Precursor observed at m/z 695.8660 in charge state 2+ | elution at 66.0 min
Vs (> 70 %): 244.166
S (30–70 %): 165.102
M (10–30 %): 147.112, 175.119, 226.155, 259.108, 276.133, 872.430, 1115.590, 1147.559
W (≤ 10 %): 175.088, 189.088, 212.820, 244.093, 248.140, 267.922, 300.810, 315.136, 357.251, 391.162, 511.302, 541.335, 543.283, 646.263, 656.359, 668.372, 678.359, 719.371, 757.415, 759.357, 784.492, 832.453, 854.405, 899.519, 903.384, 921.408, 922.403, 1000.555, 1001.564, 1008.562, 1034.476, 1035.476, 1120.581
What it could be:
1. FQDTDGKELLPK 99%
Calculated mass: 1389.7140 Da
Matched intensity: 60%
Bond coverage: 7 of 11
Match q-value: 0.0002
Observed mass: 1389.717 Da
Order not shown by the fragments: F1-Q2, G6-L9
Matched peaks: y1 = 147.11; y2 = 244.17; y3 = 357.25; y7 = 784.49; y8 = 899.52; y9 = 1000.56; y10 = 1115.59; b2 = 276.13; b3 = 391.16; b9 = 1034.48; b10 = 1147.56; y2-H2O = 226.16; b2-NH3 = 259.11; b8-H2O = 903.38; a2 = 248.14; internal QD = 244.09; b9 M+1 = 1035.48

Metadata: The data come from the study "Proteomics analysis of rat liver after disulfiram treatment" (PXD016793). The sample originates from Rattus norvegicus. Experimental condition: strain: Sprague-Dawley; material: liver; treatment: none (standard diet alone); dose: 0 mg/kg body weight; medium: standard diet; time: 12 weeks. The peptides come from proteins digested with trypsin. Instrument: Q Exactive (fragmentation by HCD).